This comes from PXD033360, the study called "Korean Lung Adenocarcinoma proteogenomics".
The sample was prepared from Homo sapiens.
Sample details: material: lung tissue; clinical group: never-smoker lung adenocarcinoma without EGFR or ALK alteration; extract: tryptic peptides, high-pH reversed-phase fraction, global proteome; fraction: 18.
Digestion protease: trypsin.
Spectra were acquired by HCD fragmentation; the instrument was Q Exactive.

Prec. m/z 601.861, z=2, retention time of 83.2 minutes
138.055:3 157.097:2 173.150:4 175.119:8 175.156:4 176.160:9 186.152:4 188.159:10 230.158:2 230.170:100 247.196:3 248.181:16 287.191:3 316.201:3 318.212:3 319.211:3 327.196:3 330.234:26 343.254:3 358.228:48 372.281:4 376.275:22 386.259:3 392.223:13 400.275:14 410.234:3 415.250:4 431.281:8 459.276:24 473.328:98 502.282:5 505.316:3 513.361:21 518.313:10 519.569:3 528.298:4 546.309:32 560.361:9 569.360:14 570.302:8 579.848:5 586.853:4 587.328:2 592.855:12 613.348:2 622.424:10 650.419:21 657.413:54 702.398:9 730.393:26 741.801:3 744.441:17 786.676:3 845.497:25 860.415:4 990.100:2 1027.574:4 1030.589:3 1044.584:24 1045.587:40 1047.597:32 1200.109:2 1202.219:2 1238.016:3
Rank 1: [TMT6plex]-QTSPSPK[TMT6plex]
Probability: 0.99
Mods: a TMT 6/10/11-plex tag on the N-terminus and a TMT 6/10/11-plex tag on K7; Calculated mass: 1201.7072 Da; Share of listed intensity explained: 61%; Precursor neutral mass: 1201.707 Da
Fragment annotation: 230.170 [tag ion], 473.328 [y2+], 657.413 [y4+], 358.228 [b1+], 546.309 [b3+], 330.234 [a1+], 730.393 [b5+], 845.497 [y6+], 459.276 [b2+], 376.275 [y1+], 744.441 [y5+], 592.855 [precursor-H2O++], 518.313 [a3+], 560.361 [y3+], 702.398 [a5+], 431.281 [a2+], 528.298 [b3-H2O+]